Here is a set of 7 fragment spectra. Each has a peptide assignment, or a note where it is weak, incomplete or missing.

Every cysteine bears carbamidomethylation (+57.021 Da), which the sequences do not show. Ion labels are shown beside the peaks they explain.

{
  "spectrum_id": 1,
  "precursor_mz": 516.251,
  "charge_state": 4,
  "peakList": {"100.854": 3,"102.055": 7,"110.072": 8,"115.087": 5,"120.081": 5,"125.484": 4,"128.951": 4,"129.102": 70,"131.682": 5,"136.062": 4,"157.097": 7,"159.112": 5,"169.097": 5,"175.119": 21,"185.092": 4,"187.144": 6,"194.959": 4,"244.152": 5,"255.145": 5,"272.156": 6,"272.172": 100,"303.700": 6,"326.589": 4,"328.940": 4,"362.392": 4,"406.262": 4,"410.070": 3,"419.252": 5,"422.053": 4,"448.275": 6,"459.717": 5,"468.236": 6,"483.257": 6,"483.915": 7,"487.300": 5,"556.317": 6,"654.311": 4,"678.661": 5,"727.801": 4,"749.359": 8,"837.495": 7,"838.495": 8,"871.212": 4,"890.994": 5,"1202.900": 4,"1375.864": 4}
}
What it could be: unassigned
Measured neutral mass: 2060.975 Da

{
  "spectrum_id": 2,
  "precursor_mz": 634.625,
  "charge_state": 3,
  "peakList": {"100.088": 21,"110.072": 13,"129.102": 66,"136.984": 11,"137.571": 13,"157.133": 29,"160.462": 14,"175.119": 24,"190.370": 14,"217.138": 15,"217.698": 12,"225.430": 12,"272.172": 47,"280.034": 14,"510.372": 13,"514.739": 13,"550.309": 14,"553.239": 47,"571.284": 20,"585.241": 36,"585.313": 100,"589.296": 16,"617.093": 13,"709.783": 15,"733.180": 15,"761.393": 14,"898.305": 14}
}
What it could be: no peptide assigned
Measured neutral mass: 1900.853 Da

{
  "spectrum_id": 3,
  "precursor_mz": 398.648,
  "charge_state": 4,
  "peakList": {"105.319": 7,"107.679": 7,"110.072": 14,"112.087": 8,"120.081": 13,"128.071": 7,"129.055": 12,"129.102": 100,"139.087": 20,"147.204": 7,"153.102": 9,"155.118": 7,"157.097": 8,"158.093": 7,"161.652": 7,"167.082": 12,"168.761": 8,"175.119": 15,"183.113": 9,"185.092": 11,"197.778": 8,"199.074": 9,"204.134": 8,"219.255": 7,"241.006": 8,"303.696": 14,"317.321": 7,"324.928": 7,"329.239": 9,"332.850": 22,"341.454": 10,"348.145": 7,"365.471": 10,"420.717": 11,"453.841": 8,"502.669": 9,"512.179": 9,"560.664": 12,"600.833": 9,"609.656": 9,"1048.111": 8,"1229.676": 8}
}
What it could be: unidentified
Measured neutral mass: 1590.563 Da

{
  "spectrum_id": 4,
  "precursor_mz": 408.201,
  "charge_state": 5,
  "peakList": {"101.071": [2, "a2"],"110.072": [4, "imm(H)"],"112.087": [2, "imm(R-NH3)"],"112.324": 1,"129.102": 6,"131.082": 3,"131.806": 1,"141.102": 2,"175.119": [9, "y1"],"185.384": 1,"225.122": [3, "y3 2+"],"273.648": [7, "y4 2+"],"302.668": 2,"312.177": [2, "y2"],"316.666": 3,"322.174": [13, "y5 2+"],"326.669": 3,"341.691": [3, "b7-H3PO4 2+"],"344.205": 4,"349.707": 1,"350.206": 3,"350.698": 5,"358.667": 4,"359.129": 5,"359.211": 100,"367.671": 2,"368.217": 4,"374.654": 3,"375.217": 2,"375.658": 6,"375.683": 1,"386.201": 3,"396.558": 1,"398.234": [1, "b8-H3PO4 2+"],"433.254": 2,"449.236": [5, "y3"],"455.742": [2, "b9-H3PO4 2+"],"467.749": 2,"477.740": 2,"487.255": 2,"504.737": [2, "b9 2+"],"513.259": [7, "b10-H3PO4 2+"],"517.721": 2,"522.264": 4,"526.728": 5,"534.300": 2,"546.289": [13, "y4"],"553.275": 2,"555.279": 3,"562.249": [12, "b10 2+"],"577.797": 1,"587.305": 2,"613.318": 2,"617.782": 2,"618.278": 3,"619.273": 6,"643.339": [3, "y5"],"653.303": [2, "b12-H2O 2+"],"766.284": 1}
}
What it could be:
- AGATRRS[Phospho]LDDLSAPPHHR - 65%
- AGAT[Phospho]RRSLDDLSAPPHHR - 35%
Protein: Coiled-coil domain-containing protein 85C (CCDC85C, A6NKD9)
Protein's organism: Homo sapiens
Measured neutral mass: 2035.969 Da

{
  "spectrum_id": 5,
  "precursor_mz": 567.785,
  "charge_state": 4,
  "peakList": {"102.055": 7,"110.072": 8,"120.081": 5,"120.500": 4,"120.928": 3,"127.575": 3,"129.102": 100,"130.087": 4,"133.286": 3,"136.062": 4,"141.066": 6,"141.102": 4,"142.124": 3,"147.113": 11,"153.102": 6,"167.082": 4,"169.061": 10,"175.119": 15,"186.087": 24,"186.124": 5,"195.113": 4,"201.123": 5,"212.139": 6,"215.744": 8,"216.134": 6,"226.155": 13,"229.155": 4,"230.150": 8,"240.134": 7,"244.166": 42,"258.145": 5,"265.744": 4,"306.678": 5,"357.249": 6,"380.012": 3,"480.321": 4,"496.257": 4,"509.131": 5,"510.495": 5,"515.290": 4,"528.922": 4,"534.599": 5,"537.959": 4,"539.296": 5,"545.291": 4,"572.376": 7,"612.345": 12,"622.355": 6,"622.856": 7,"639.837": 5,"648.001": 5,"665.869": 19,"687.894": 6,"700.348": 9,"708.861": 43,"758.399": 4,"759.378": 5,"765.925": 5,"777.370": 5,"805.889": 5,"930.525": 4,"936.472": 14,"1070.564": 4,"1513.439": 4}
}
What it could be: none found
Measured neutral mass: 2267.111 Da

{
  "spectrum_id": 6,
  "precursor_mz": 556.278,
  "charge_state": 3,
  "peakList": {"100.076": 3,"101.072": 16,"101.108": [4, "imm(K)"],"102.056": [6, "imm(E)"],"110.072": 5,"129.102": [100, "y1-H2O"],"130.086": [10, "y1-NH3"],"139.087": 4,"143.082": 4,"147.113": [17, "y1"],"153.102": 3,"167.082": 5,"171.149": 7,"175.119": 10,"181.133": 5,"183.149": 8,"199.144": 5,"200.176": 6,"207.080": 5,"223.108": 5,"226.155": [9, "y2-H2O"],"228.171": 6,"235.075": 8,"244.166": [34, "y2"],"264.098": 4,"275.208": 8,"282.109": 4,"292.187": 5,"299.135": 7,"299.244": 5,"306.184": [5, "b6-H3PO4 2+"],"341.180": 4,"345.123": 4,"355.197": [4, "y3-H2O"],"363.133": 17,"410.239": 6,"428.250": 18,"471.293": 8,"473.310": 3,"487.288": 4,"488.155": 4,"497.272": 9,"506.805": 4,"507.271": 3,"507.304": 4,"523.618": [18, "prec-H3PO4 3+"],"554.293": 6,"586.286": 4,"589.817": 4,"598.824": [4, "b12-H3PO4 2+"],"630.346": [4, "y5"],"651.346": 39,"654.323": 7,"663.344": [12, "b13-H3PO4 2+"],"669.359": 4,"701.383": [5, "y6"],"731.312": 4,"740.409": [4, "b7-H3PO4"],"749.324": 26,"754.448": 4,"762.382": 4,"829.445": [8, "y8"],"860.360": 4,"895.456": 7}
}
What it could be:
- RKVSS[Phospho]AEGAAKEEPK - 75%
- RKVS[Phospho]SAEGAAKEEPK - 25%
Protein: Non-histone chromosomal protein HMG-14 (HMGN1, P05114)
Protein's organism: Homo sapiens
Measured neutral mass: 1665.812 Da

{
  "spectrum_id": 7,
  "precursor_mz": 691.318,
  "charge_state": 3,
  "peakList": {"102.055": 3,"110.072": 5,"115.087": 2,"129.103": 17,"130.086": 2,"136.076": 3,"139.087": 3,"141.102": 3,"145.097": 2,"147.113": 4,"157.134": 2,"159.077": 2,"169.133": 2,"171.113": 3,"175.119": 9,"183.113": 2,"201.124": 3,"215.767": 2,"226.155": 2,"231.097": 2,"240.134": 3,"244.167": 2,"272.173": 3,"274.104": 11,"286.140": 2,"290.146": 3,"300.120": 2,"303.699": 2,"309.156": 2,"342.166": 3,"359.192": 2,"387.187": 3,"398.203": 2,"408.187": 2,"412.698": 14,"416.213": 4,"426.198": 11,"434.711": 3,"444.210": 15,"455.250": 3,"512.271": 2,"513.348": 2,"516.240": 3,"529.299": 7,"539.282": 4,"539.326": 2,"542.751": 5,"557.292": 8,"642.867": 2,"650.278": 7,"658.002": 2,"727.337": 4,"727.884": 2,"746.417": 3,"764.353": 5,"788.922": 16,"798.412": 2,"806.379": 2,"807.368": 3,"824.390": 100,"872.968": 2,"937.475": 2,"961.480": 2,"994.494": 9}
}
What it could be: not identified
Measured neutral mass: 2070.932 Da

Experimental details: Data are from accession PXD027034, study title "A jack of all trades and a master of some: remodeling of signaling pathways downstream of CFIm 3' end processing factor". The material is from Homo sapiens. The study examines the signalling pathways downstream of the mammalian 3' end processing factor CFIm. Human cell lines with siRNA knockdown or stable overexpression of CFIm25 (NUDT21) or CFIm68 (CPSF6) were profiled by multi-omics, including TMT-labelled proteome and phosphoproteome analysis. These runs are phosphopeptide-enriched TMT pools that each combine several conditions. Instrument for these spectra: Q Exactive HF.